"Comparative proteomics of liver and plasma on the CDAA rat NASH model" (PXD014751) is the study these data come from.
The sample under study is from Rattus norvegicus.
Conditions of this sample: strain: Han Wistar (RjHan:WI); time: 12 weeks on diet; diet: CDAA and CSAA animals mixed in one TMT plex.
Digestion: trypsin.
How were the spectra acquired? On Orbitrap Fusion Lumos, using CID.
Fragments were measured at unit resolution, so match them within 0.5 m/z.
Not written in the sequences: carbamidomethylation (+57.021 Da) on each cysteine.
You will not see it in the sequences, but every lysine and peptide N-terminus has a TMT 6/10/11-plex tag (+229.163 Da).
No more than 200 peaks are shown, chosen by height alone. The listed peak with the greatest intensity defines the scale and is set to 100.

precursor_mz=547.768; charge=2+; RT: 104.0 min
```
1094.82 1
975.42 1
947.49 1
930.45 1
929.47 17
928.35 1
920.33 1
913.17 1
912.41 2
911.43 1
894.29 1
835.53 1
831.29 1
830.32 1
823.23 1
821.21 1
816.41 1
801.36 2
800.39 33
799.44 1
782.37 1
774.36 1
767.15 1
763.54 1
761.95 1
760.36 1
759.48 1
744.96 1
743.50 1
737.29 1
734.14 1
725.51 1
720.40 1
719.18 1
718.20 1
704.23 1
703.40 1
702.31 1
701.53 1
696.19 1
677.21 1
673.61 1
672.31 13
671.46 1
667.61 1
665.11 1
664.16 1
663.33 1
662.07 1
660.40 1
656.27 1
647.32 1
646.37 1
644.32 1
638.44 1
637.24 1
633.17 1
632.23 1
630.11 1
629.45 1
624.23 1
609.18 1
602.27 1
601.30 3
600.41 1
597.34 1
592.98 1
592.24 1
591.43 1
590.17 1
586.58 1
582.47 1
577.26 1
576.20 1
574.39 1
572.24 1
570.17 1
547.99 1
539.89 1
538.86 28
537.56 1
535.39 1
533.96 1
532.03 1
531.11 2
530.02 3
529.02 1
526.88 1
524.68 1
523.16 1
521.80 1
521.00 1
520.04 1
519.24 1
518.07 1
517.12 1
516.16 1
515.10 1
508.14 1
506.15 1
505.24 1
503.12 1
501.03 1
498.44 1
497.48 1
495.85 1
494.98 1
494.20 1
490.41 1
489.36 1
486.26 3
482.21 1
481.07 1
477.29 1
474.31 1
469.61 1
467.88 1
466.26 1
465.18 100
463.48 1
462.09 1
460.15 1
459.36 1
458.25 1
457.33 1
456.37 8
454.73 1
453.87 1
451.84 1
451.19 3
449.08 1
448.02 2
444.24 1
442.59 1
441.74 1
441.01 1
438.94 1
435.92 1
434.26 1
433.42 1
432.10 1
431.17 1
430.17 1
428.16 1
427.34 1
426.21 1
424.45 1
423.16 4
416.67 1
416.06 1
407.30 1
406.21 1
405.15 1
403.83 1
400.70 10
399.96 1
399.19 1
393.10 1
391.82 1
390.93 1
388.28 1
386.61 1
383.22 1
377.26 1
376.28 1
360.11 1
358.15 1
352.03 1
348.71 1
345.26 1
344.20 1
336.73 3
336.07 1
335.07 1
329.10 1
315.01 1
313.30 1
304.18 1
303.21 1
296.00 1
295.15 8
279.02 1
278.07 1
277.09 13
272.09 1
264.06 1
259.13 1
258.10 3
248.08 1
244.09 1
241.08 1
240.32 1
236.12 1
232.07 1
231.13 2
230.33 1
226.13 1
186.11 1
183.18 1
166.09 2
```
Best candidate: QQDAQEF, secure, 99%
Modifications: only the fixed ones | Calculated mass: 1093.5243 Da | Matched intensity: 41% | Backbone bonds with an ion: 5 of 6 | Cleavage: one end was not made by the enzyme
Labelled peaks: [(166.09, "y1"), (277.09, "y2-H2O"), (295.15, "y2"), (423.16, "y3"), (486.26, "b2"), (538.86, "precursor-H2O^2+"), (601.30, "b3"), (602.27, "b3 isotope"), (672.31, "b4"), (800.39, "b5"), (801.36, "b5 isotope"), (929.47, "b6"), (930.45, "b6 isotope")]